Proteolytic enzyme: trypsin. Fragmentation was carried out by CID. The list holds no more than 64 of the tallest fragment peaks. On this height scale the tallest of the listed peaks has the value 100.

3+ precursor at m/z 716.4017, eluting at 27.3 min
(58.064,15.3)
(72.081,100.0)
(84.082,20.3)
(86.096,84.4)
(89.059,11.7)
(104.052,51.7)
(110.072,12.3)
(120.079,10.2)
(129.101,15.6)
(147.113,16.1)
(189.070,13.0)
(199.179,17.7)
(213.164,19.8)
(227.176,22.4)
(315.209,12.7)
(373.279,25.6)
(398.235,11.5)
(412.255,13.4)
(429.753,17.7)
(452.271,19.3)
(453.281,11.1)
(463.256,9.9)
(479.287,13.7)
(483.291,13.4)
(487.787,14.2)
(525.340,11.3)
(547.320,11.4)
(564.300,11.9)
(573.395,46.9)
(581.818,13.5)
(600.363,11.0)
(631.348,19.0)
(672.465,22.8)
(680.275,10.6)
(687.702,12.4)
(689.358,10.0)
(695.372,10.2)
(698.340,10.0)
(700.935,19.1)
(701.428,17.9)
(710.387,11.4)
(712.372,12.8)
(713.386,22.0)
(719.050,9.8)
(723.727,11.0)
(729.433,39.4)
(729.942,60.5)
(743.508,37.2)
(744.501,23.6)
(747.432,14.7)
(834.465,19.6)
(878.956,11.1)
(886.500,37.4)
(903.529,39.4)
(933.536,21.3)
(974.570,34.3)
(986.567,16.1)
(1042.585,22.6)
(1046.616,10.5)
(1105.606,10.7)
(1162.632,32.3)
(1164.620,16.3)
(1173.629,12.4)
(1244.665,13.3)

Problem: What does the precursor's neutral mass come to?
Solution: 2146.183 Da, which is the difference m/z − 1.00728 multiplied by 3.

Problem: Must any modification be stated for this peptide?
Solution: Yes. Reportable: carbamidomethylation on C15.

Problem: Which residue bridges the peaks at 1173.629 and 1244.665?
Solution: The gap comes to 71.036. The residue that fits is alanine (A), residue mass 71.037.

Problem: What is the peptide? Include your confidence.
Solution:
- SKVSVVGTGAVGMAC[Carbamidomethyl]AVSILLK | 0.99

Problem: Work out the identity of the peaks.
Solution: 72.081 imm V, 84.082 imm K-NH3, 86.096 imm L/I, 104.052 imm M, 129.101 y1-H2O, 147.113 y1, 189.070 internal GM, 199.179 internal IL-CO, 227.176 internal IL, 373.279 y3, 452.271 y8(2+), 483.291 b5-H2O, 487.787 y9(2+), 573.395 y5, 581.818 y11(2+), 600.363 b6, 631.348 y12(2+), 672.465 y6, 695.372 y14(2+), 710.387 prec-H2O(3+), 743.508 y7, 878.956 b19-H2O(2+), 886.500 b10, 903.529 y8, 974.570 y9, 1042.585 b12, 1105.606 y10, 1162.632 y11, 1173.629 b13, 1244.665 b14